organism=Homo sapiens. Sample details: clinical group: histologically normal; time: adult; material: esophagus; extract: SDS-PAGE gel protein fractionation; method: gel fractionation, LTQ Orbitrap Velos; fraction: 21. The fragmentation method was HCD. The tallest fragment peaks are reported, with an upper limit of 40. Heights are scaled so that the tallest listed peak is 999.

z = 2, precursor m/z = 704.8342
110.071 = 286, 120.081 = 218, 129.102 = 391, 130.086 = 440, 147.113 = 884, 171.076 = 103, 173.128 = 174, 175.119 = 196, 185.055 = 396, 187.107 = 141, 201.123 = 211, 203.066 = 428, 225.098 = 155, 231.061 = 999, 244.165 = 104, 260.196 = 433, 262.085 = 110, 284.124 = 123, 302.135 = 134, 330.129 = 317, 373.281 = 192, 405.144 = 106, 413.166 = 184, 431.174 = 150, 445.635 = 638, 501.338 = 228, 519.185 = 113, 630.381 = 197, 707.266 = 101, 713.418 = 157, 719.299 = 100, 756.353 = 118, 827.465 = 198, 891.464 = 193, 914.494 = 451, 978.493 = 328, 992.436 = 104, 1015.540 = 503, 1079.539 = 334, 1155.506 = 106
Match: DDVTSNM[Oxidation]EQIIK
Confidence: 0.99
Molecular formula: C57H97N15O24S
Calculated monoisotopic mass: 1407.6552 Da
Error: -0.9 ppm
Intensity explained: 73%
Precursor neutral mass: 1407.654 Da
Residues the ladder does not order: N6-M7
Assigned peaks:
110.071 = 286 [?], 120.081 = 218 [?], 129.102 = 391 [y1-H2O+], 130.086 = 440 [y1-NH3+], 147.113 = 884 [y1+], 171.076 = 103 [?], 173.128 = 174 [int. VT-CO], 175.119 = 196 [?], 185.055 = 396 [?], 187.107 = 141 [?], 201.123 = 211 [int. VT], 203.066 = 428 [a2+], 225.098 = 155 [?], 231.061 = 999 [b2+], 244.165 = 104 [?], 260.196 = 433 [y2+], 262.085 = 110 [int. NM[Oxidation]], 284.124 = 123 [?], 302.135 = 134 [a3+], 330.129 = 317 [b3+], 373.281 = 192 [y3+], 405.144 = 106 [int. M[Oxidation]EQ], 413.166 = 184 [b4-H2O+], 431.174 = 150 [b4+], 445.635 = 638 [?], 501.338 = 228 [y4+], 519.185 = 113 [int. NM[Oxidation]EQ], 630.381 = 197 [y5+], 707.266 = 101 [?], 713.418 = 157 [y6-CH4SO+], 719.299 = 100 [?], 756.353 = 118 [?], 827.465 = 198 [y7-CH4SO+], 891.464 = 193 [y7+], 914.494 = 451 [y8-CH4SO+], 978.493 = 328 [y8+], 992.436 = 104 [?], 1015.540 = 503 [y9-CH4SO+], 1079.539 = 334 [y9+], 1155.506 = 106 [?]